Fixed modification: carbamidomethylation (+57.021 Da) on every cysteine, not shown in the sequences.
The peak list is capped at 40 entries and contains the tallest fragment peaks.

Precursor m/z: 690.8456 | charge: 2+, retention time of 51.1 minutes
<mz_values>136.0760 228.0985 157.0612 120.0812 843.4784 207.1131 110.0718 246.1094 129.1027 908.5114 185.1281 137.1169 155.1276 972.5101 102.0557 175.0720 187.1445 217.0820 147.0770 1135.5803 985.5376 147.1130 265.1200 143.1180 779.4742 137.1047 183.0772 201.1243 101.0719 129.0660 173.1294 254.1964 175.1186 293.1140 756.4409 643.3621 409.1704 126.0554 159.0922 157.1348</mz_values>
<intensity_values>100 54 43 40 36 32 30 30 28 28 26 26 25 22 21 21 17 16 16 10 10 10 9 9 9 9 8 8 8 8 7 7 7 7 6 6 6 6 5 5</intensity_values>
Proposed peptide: SSAYESLM[Oxidation]EIVK[Label:13C(6)15N(2)], very strong, 99%
Mods: oxidation on M8 and a heavy SILAC label on K12; Elemental formula: C53[13C]6H97N11[15N]2O22S; Calculated mass: 1379.6734 Da; Share of listed intensity explained: 63%; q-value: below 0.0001; Precursor neutral mass: 1379.677 Da
Annotation:
  136.0760 immonium Y
  228.0985 b3-H2O
  157.0612 b2-H2O
  843.4784 y7
  246.1094 b3
  137.1169 y1-H2O
  155.1276 y1
  972.5101 y8
  102.0557 immonium E
  175.0720 b2
  217.0820 ES internal
  147.0770 a2
  1135.5803 y9
  265.1200 YE-CO internal
  779.4742 y7-CH4SO
  201.1243 SL internal
  173.1294 SL-CO internal
  254.1964 y2
  293.1140 YE internal
  756.4409 y6
  643.3621 y5
  409.1704 b4

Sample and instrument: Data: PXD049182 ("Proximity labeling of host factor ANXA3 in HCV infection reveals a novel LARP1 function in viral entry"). The study looks for host proteins near annexin A3 (ANXA3) in hepatitis C virus-infected hepatoma cells, using BioID2 proximity labeling with SILAC quantification. ANXA3-BioID2 or BioID2-only cells, HCV-infected or uninfected, were biotin-labeled. Sample details: organism: Homo sapiens; hepatitis C virus; strain: Huh7.5; material: cell lysate streptavidin pull-down; extract: biotinylated proteins, streptavidin enrichment, in-gel trypsin digest. Enzymatic digestion was performed using trypsin. Peptides were fragmented with HCD and the spectra were recorded on Q Exactive.